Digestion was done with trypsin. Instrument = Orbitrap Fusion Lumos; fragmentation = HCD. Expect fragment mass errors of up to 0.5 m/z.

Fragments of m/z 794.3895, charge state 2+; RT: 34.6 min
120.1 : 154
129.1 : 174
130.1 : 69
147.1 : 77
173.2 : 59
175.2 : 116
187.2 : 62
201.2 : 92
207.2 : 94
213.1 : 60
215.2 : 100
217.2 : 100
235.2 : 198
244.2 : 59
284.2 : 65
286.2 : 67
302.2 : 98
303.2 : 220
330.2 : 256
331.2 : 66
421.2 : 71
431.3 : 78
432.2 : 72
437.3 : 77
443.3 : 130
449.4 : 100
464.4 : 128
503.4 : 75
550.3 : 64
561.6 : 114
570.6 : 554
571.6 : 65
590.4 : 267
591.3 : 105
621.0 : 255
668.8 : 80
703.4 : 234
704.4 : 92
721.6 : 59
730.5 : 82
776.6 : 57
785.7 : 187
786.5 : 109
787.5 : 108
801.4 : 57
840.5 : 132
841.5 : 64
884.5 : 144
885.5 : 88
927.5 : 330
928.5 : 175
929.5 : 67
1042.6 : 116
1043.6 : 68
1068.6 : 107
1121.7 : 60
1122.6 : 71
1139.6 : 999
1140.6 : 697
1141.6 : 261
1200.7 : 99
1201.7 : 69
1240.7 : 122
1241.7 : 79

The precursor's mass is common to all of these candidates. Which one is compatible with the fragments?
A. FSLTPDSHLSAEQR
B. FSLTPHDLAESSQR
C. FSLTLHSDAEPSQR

Option A: FSLTPDSHLSAEQR. The number of matched b and y ions is 18 for A, 9 for B and 9 for C.

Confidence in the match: 0.99
Peak labels: 1139.6 = y10; 1140.6 = y10 isotope; 570.6 = y10^2; 927.5 = y8; 590.4 = y5; 330.2 = b3-H2O; 621.0 = y11^2; 703.4 = y6; 303.2 = y2; 235.2 = b2; 785.7 = precursor-H2O^2; 928.5 = y8 isotope; 840.5 = y7; 443.3 = b8^2; 464.4 = y8^2; 1240.7 = y11; 175.2 = y1; 1042.6 = y9; 591.3 = y5 isotope; 449.4 = b4; 217.2 = b2-H2O; 207.2 = a2; 704.4 = y6 isotope; 1241.7 = y11 isotope; 431.3 = b4-H2O; 503.4 = y4; 1122.6 = y10-NH3; 1043.6 = y9 isotope; 286.2 = y2-NH3; 841.5 = y7 isotope; 1121.7 = y10-H2O